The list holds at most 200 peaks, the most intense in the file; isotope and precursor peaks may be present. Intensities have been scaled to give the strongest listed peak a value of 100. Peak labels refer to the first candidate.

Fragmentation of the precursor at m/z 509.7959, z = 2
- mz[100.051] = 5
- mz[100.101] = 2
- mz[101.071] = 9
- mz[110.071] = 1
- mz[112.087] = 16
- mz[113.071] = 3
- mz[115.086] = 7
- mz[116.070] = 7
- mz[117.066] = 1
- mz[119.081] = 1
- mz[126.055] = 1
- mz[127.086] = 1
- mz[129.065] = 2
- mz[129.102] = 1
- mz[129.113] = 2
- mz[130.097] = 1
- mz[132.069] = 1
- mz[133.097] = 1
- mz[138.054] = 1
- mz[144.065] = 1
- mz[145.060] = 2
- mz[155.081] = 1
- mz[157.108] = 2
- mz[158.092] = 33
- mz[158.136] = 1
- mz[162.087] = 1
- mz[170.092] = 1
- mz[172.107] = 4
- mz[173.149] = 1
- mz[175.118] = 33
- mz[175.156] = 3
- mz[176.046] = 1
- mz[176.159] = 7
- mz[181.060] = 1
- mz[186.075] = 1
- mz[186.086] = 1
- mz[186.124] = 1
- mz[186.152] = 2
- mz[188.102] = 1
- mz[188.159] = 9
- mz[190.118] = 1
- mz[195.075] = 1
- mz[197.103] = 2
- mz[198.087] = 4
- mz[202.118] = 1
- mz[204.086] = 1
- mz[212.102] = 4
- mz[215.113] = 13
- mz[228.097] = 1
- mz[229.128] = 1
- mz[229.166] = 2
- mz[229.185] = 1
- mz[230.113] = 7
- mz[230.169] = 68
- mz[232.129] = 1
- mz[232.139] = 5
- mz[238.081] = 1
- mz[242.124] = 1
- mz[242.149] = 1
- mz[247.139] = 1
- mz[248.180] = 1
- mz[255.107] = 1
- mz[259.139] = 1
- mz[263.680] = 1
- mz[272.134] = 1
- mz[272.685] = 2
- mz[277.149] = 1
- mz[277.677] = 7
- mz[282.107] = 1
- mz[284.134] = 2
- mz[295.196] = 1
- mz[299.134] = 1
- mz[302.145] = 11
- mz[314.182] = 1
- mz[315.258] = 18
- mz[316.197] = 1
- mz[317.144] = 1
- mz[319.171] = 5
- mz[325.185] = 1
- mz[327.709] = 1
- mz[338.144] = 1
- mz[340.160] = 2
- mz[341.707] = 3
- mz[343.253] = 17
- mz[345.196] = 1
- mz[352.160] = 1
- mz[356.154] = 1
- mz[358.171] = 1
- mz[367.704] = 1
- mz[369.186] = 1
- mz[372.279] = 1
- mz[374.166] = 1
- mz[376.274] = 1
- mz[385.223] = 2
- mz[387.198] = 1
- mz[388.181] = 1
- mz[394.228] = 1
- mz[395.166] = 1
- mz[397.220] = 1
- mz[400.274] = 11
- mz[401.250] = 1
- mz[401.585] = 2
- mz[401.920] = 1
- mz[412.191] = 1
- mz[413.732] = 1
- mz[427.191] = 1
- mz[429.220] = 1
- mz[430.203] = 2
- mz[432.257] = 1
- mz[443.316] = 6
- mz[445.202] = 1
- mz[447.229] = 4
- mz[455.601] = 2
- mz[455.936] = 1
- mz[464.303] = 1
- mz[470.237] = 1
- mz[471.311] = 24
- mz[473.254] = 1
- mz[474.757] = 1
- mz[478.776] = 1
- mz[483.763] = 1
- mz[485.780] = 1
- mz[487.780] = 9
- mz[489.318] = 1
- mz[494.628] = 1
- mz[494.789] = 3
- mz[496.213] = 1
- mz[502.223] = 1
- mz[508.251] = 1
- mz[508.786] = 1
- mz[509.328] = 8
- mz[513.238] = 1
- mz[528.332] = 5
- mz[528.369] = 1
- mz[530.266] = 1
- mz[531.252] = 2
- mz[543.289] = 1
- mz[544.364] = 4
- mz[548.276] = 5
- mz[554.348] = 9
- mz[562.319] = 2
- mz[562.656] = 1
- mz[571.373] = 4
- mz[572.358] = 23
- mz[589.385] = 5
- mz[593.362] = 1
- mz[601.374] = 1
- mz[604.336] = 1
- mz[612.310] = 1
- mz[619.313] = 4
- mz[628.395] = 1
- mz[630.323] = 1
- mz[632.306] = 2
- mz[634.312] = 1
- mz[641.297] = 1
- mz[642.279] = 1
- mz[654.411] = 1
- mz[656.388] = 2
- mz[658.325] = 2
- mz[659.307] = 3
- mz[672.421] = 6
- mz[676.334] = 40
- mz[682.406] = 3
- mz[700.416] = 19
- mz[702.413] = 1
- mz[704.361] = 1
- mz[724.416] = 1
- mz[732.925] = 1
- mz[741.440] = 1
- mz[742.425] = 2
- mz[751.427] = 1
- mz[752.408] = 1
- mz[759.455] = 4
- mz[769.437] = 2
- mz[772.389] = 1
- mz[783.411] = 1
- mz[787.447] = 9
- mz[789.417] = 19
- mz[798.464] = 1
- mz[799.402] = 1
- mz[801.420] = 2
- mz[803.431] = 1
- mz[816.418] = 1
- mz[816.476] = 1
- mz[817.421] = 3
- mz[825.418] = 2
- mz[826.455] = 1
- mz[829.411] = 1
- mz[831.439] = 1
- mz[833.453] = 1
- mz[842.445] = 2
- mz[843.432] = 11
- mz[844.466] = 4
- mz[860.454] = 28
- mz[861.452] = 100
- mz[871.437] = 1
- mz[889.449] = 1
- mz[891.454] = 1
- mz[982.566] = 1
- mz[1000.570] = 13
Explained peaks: y1 (175.118) | y2 (232.139) | y3 (319.171) | y4 (447.229) | y5 (548.276) | y6 (619.313) | y7 (676.334) | b1 (343.253) | b2 (400.274) | b3 (471.311) | b4 (572.358) | b5 (700.416) | b6 (787.447) | b7 (844.466) | y1-H2O (157.108) | y1-NH3 (158.092) | y2-NH3 (215.113) | y3-NH3 (302.145) | y4-H2O (429.220) | y4-NH3 (430.203) | y5-H2O (530.266) | y5-NH3 (531.252) | y7-H2O (658.325) | y7-NH3 (659.307) | b4-H2O (554.348) | b5-H2O (682.406) | b6-H2O (769.437) | b7-H2O (826.455) | a1 (315.258) | a2 (372.279) | a3 (443.316) | a4 (544.364) | a5 (672.421) | a6 (759.455) | a7 (816.476) | internal-SG-CO (117.066) | internal-GA (129.065) | internal-SG (145.060) | internal-TQ-CO (202.118) | internal-TQ-H2O (212.102) | internal-TQ (230.113) | internal-TQS-H2O (299.134) | internal-TQS (317.144) | internal-GATQ (358.171) | internal-TQSG (374.166) | internal-ATQS (388.181) | imm(Q) (101.071) | imm(R-NH3) (112.087) | imm(R) (129.113) | tag ion (230.169)
Best candidate: (tmt)-LGATQSGR, firm
Modifications: a TMT 6/10/11-plex tag on the N-terminus
Explained intensity: 53%
From protein: Lysosomal Pro-X carboxypeptidase (NEMVEDRAFT_v1g120931, A7SJW1)
Position in protein: 191-198

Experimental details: Derived from Nematostella vectensis. Sample details: material: decellularized mesoglea (extracellular matrix). Enzyme: trypsin. Instrument used: Q Exactive.